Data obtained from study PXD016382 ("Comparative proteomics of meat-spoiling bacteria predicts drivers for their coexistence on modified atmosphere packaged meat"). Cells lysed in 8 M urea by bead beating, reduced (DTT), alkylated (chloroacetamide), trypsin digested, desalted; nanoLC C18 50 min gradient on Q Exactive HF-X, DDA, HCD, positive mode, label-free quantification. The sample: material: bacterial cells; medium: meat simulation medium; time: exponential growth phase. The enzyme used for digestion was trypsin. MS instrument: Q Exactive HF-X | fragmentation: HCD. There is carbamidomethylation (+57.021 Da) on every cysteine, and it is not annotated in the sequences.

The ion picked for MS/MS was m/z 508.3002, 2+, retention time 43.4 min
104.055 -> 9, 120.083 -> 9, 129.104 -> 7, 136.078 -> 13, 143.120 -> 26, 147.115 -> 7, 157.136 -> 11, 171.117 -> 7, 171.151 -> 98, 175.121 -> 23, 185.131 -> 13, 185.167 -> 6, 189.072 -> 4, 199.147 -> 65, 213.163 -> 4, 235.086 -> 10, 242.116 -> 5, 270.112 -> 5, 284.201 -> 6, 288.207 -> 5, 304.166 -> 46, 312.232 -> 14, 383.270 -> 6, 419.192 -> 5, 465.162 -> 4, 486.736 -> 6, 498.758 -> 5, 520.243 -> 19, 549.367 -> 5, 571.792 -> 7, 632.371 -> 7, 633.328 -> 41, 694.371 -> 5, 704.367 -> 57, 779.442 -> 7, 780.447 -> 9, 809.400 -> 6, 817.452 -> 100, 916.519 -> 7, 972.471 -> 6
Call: VVLALTDER (99%)
Formula: C44H78N12O15
Theoretical neutral mass: 1014.5710 Da
Precursor mass error: +14.6 ppm
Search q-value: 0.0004
Organism: Carnobacterium maltaromaticum
Observed mass: 1014.586 Da
Ions assigned:
817.452 → y7
171.151 → a2
199.147 → b2
704.367 → y6
304.166 → y2
633.328 → y5
175.121 → y1
520.243 → y4
312.232 → b3
185.131 → LA internal
157.136 → LA-28 internal
916.519 → y8
284.201 → VLA internal
185.167 → VL-28 internal
383.270 → b4
419.192 → y3
213.163 → VL internal